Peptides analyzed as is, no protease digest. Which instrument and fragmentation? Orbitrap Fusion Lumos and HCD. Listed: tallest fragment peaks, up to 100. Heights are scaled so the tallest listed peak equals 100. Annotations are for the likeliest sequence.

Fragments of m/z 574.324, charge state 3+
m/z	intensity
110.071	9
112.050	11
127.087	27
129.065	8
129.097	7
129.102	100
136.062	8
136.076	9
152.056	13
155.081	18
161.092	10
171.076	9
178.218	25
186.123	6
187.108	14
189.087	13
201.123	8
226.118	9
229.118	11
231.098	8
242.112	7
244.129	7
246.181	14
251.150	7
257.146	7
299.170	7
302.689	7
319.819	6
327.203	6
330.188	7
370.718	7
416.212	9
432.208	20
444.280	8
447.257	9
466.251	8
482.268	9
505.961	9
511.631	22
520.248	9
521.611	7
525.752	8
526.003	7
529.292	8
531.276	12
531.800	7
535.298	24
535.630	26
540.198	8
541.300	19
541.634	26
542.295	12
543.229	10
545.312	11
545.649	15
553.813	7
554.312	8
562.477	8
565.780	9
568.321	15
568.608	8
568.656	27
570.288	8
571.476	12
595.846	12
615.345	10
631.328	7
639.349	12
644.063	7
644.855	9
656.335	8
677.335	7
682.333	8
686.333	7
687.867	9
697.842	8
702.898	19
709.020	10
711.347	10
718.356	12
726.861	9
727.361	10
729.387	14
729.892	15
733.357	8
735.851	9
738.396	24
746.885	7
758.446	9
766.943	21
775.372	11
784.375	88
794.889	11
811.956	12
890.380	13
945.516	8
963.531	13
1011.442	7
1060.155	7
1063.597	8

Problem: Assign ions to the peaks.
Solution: precursor-H2O+++ M+1 = 568.66, b14++ = 738.40, y14+++ = 511.63, y14++ = 766.94, b4 = 432.21, y13++ = 702.90, y5-NH3 = 541.30, y15+++ M+1 = 545.65, precursor-H2O+++ = 568.32, b14-H2O++ M+1 = 729.89, y2 = 246.18, b14-H2O++ = 729.39, y9 = 963.53, b2 = 189.09, b12++ = 639.35, b5 = 531.28, y11++ = 595.85, y15+++ = 545.31, a2 = 161.09, y6 = 615.35, imm(Y) = 136.08, b2-H2O = 171.08, b13++ = 687.87, b7 = 758.45, y9++ = 482.27, y9-H2O = 945.52, y4 = 444.28, b10++ M+1 = 554.31, b10++ = 553.81, y10++ = 531.80, b7-H2O++ = 370.72, b3-H2O = 299.17, b6++ = 330.19, internal-PTK = 327.20

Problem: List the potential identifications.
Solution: STKDVKVYGKGNPTKV (confident)